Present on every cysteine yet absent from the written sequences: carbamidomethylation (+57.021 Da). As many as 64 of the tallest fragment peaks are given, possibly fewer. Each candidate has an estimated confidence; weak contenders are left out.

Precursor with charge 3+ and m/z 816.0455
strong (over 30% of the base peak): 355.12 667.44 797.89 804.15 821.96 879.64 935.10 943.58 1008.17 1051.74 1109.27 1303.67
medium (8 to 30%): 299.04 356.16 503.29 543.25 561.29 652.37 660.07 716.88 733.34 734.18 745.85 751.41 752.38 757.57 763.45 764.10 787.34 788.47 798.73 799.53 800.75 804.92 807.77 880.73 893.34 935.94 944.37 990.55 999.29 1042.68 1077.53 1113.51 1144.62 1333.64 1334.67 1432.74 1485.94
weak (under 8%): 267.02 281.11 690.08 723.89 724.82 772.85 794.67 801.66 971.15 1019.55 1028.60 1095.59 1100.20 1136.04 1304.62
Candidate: SAADSEQDPVLPSASAEGTNEDKK [0.90]
Formula: C99H160N28O44; Error: +0.1 ppm; Explained intensity: 47%; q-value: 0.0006; Organism: Ceratopteris richardii; Observed mass: 2445.115 Da; Order not shown by the fragments: S1-A2, P9-V10, P12-A16, E17-K24
Peak labels:
m/z 281.11: b6^2
m/z 543.25: b6-H2O
m/z 561.29: b6
m/z 667.44: y13^2
m/z 723.89: y14^2
m/z 764.10: b16^2
m/z 787.34: b8-NH3 or y23^3
m/z 804.15: b8
m/z 821.96: y16^2
m/z 879.64: y17^2
m/z 943.58: y18^2
m/z 1008.17: y19^2
m/z 1042.68: y20-H2O^2
m/z 1051.74: y20^2
m/z 1077.53: b22-H2O^2
m/z 1095.59: b11-H2O
m/z 1100.20: y21-H2O^2
m/z 1109.27: y21^2
m/z 1113.51: b11
m/z 1144.62: y22^2
m/z 1333.64: y13
m/z 1334.67: y13 M+1

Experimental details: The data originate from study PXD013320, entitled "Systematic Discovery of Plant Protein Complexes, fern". Organism(s): Ceratopteris richardii. The sample: run type: fraction series; material: frond extract; extract: native extract, size exclusion chromatography. The proteins were cleaved with trypsin. Acquired on Orbitrap Fusion. Low-resolution MS/MS; allow 0.5 m/z on fragment masses.